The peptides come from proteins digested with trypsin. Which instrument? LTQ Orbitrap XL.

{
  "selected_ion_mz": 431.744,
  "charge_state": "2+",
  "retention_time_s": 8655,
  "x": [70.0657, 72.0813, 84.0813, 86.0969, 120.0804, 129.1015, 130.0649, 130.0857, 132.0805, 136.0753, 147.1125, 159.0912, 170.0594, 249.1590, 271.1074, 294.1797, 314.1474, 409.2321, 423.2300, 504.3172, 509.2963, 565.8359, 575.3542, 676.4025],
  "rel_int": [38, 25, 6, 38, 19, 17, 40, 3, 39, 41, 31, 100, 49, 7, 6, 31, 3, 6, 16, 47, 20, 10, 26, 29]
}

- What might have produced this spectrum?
  WTAPLFK [firm]

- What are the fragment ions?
  159.0912 (W immonium); 504.3172 (y4); 86.0969 (L/I immonium); 70.0657 (P immonium); 294.1797 (y2); 147.1125 (y1); 676.4025 (y6); 575.3542 (y5); 120.0804 (F immonium); 129.1015 (y1-H2O); 423.2300 (precursor-NH3++); 84.0813 (K-NH3 immonium); 130.0857 (y1-NH3)

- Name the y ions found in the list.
  y1, y2, y4, y5 and y6.